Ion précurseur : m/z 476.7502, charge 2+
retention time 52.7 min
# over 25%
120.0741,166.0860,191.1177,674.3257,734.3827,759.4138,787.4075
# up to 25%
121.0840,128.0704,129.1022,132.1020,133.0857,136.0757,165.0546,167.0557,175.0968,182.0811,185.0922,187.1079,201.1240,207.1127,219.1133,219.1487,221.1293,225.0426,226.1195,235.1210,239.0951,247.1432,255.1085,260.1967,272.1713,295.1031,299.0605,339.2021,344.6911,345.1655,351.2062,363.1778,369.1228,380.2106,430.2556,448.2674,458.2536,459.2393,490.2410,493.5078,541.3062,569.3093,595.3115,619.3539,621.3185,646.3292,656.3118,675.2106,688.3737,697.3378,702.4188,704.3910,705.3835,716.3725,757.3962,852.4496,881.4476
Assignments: 166.0860 (y1+) | 185.0922 (int PS) | 191.1177 (a2+) | 201.1240 (int SL) | 219.1133 (b2+) | 490.2410 (b4+) | 619.3539 (y5+) | 646.3292 (a6+) | 656.3118 (b6-H2O+) | 674.3257 (b6+) | 716.3725 (y6-H2O+) | 734.3827 (y6+) | 759.4138 (a7+) | 787.4075 (b7+) | 881.4476 (y7+)
Proposed peptides:
1. AFDRPSLF - 99%
Mods: none
Elemental formula: C45H65N11O12
Calculated monoisotopic mass: 951.4814 Da
Backbone bonds with an ion: 6 of 7
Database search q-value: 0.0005

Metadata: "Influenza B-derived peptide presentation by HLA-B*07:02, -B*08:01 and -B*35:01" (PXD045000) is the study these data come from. Sampled organism(s): Homo sapiens. Experimental condition: strain: C1R.B*35:01; material: B-lymphoblastoid cells; genotype: transfected with HLA-B*35:01; treatment: uninfected; extract: HLA class I peptides immunopurified with W6/32 antibody; fraction: pool 4. Data were acquired on peptides that had not been treated with a protease. The instrument in this experiment was Q Exactive.